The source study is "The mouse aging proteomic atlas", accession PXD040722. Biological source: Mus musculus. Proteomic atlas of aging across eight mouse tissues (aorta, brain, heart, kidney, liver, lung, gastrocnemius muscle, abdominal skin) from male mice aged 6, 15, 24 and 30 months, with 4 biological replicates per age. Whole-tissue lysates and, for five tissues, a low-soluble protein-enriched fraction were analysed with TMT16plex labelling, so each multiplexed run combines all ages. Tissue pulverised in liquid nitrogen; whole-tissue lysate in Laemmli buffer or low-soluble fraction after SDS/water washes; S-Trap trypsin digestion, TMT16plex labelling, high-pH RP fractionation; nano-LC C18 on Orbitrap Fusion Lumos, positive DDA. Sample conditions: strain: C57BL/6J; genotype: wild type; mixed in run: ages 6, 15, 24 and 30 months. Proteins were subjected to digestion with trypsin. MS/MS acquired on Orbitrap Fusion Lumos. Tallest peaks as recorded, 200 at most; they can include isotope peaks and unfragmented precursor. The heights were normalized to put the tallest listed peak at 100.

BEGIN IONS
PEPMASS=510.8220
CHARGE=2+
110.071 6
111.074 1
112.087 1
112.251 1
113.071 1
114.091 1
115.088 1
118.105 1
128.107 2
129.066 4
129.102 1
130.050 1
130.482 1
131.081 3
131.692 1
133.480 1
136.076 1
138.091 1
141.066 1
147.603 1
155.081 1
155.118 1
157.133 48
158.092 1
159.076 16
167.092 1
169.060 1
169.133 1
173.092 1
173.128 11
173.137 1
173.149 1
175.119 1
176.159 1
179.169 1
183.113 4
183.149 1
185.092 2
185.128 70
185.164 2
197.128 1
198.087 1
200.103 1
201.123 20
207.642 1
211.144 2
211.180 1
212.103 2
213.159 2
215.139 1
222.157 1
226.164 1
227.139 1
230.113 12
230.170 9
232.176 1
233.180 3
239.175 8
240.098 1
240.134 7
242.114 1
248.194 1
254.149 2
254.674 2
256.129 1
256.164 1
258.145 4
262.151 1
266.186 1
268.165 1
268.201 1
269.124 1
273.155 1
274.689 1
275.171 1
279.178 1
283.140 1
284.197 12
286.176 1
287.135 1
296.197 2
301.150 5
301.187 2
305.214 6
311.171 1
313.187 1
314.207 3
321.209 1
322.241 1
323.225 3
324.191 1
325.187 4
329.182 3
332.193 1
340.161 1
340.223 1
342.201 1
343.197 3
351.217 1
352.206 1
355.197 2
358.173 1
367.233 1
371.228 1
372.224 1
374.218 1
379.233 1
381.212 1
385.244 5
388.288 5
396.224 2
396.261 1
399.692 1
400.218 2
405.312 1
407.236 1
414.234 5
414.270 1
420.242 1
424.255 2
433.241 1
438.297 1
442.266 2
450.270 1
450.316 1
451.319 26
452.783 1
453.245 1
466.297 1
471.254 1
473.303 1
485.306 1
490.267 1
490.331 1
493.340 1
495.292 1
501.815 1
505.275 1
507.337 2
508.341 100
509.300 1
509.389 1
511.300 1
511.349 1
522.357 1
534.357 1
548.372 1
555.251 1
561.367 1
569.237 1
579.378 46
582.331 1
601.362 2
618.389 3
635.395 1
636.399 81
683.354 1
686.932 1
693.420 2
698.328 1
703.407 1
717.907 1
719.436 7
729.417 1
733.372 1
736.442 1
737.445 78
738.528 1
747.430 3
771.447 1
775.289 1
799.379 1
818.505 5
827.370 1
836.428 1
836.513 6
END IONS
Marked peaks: 451.319 y1, 508.341 y2, 579.378 y3, 636.399 y4, 737.445 y5, 836.513 y6, 185.128 b2, 284.197 b3, 385.244 b4, 442.266 b5, 490.331 y2-H2O, 561.367 y3-H2O, 618.389 y4-H2O, 719.436 y5-H2O, 818.505 y6-H2O, 466.297 y7-H2O^2, 266.186 b3-H2O, 367.233 b4-H2O, 424.255 b5-H2O, 495.292 b6-H2O, 157.133 a2, 414.270 a5, 501.815 precursor-H2O^2, 129.066 internal GA, 131.081 internal TG-CO, 141.066 internal TG-H2O, 159.076 internal TG, 173.128 internal VT-CO, 183.113 internal VT-H2O, 185.164 internal LV-CO, 201.123 internal VT, 212.103 internal TGA-H2O, 213.159 internal LV, 230.113 internal TGA, 240.134 internal VTG-H2O, 258.145 internal VTG, 287.135 internal TGAG, 296.197 internal LVT-H2O, 314.207 internal LVT, 329.182 internal VTGA, 371.228 internal LVTG, 305.214 whole tag
Call: ALVTGAGK[+304.2071] 99%
Mods: a TMTpro tag on K8 | Chemical formula: C39[13C]7H82N10[15N]2O13 | Monoisotopic mass: 1019.6300 Da | Matched intensity: 81% | Bond coverage: 6 of 7 | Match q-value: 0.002 | Neutral mass: 1019.629 Da | Stretches of unproven order: A1-L2